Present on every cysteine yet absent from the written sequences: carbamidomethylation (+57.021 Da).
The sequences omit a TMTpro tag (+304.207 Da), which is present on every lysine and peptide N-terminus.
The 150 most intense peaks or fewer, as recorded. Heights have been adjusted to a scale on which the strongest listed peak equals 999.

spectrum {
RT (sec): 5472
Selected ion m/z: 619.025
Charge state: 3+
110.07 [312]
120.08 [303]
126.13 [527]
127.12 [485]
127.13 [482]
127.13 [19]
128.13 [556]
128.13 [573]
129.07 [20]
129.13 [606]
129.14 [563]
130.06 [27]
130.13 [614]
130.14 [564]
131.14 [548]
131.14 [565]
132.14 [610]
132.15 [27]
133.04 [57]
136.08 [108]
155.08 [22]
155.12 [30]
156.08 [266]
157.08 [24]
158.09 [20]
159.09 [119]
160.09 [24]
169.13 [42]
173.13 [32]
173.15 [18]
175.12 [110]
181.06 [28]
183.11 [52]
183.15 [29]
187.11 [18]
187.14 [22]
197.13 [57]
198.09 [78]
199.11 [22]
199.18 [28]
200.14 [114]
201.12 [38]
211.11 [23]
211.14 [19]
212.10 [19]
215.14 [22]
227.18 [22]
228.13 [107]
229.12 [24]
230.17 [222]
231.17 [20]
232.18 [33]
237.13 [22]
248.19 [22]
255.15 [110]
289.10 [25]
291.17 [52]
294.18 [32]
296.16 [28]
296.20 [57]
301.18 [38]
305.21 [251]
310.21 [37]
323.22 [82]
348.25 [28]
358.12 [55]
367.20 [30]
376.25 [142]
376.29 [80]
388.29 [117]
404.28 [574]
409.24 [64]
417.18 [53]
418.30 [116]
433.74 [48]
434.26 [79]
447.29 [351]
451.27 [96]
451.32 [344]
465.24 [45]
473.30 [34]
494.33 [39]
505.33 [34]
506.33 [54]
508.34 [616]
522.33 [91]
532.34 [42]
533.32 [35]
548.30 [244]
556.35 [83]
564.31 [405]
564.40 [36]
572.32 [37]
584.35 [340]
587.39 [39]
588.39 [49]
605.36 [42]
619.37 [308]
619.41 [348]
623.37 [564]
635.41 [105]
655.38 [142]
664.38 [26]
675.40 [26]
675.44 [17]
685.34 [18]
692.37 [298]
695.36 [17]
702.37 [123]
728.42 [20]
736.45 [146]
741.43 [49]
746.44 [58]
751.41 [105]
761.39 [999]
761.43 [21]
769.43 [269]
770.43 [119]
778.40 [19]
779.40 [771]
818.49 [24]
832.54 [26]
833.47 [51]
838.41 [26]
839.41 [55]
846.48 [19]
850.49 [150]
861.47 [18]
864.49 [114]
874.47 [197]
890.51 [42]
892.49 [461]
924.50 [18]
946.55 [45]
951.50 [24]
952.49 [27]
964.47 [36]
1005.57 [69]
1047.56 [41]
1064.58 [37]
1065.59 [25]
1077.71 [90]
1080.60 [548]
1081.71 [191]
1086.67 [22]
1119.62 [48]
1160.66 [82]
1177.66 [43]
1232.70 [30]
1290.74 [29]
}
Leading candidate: VCQSLINLDGK, 99%
Mods: only the fixed ones; Calculated mass: 1854.0530 Da; Explained intensity: 63%; Backbone bonds with an ion: 10 of 10; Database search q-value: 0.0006; Protein's organism: Mus musculus
Marked peaks: y1 (451.32), y2 (508.34), y3 (623.37), y4 (736.45), y5 (850.49), b1 (404.28), b2 (564.31), b3 (692.37), b4 (779.40), b5 (892.49), b6 (1005.57), b7 (1119.62), b8 (1232.70), y3-H2O (605.36), y5-NH3 (833.47), y6-NH3 (946.55), b4-H2O (761.39), b5-H2O (874.47), a1 (376.29), a3 (664.38), a4 (751.41), a5 (864.49), SL-CO internal (173.13), SL-H2O internal (183.11), LI-CO internal (199.18), IN-CO internal (200.14), SL internal (201.12), LI internal (227.18), IN internal (228.13), LD internal (229.12), CQ internal (289.10), immonium C(cam) (133.04), intact tag (305.21), tag reporter (126.13), tag reporter (127.12), tag reporter (127.13), tag reporter (127.13), tag reporter (128.13), tag reporter (128.13), tag reporter (129.13), tag reporter (129.14), tag reporter (130.13), tag reporter (130.14), tag reporter (131.14), tag reporter (131.14), tag reporter (132.14), tag reporter (132.15)

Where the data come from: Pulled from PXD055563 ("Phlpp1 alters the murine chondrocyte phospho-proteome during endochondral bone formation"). The sample is from Mus musculus. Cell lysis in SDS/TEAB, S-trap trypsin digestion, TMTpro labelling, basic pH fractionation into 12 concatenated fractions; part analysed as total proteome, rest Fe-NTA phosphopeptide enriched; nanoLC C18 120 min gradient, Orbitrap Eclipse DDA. Recorded for this sample: material: chondrocytes; extract: total protein (unenriched); fraction: 12. Proteolysis was carried out with trypsin.